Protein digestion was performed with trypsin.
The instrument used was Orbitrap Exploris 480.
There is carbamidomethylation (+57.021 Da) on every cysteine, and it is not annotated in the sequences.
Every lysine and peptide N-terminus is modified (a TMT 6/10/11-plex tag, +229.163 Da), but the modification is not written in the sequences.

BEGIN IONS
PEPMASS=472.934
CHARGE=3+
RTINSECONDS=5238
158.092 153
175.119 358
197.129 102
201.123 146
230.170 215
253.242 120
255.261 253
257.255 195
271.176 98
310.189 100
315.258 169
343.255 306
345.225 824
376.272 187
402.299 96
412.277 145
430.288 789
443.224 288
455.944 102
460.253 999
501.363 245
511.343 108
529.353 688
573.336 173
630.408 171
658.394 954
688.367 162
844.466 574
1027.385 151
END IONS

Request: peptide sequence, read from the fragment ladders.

Precursor neutral mass is 1415.780 Da (m/z 472.934, charge state 3+).

Series: y; read from: C-terminus; start: water plus a proton (19.018):
y1 175.119: +156.101 = R
y3 345.225: +170.106 = a gap that fits A + V, or G + L/I (order open)
y4 460.253: +115.028 = tentatively D
y5 573.336: +113.083 = L/I
y6 688.367: +115.031 = D
Gap from the last y ion to MH+: 728.42 = a gap, not read here

From the N-terminus, the b series, with one proton (1.007) as its origin:
b1 343.255: +342.248 = L/I with the terminal +229.16
b2 430.288: +87.033 = S
b3 529.353: +99.065 = V
b4 658.394: +129.041 = E
b 844.466: +186.072 = a gap that fits W, or A + D, or E + G (order open)

Joining the ladders at b 658.394 and y 688.367: 71.03 = A

These steps get as far as LSVEADL[gap 115.028][gap 170.106]R, leaving the gaps open. I and L are not distinguished.

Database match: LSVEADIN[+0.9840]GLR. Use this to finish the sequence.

115.028: N[+0.9840], 115.027 by calculation
170.106: GL, 170.106 by calculation
Calculated mass 1415.782 Da; observed 1415.780 Da.

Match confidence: 99%
Assignments:
175.12 y_1 +R
345.23 y_3 +GL
460.25 y_4 +N[+0.9840]
573.34 y_5 +I
688.37 y_6 +D
343.26 b_1 +L
430.29 b_2 +S
529.35 b_3 +V
658.39 b_4 +E
844.47 b_6 +AD
158.09 y_1-NH3
271.18 y_2-NH3
443.22 y_4-NH3
412.28 b_2-H2O
511.34 b_3-H2O
315.26 a_1
501.36 a_3
230.17 tag ion